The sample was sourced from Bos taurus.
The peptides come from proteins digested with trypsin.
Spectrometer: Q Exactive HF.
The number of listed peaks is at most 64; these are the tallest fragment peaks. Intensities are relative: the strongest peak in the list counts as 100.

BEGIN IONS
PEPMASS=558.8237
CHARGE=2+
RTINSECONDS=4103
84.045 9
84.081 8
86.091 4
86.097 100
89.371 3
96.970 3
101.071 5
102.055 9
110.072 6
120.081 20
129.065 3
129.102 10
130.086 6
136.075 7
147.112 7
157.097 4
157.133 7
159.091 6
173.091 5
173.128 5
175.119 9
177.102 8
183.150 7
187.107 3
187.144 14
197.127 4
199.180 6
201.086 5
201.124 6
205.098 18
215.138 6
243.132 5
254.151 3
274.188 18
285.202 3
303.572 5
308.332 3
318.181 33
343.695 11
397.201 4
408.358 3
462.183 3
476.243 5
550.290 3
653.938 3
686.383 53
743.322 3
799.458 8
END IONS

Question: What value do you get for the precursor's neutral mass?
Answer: The expression (m/z − 1.00728) × 2 evaluates to 1115.633 Da.

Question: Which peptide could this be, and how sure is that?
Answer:
  GFILPISDVR, probability 0.99

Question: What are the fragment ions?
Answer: 175.119 is y1, 274.188 is y2, 476.243 is y4, 686.383 is y6, 343.695 is y6 2+, 799.458 is y7, 205.098 is b2, 318.181 is b3, 177.102 is a2, 173.128 is IS-CO internal, 201.124 is IS internal, 86.097 is immonium L/I, 120.081 is immonium F

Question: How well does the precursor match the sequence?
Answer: The calculated m/z equals 558.8242; accordingly, the error equals -0.9 ppm.

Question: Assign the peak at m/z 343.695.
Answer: The ion y6 2+ gives the peak at m/z 343.695; it corresponds to the last 6 residues (PISDVR), charge 2+.

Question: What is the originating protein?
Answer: Monofunctional C1-tetrahydrofolate synthase, mitochondrial (MTHFD1L, Q0VCR7), residues 923 to 932.

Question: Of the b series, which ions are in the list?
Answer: b2 and b3.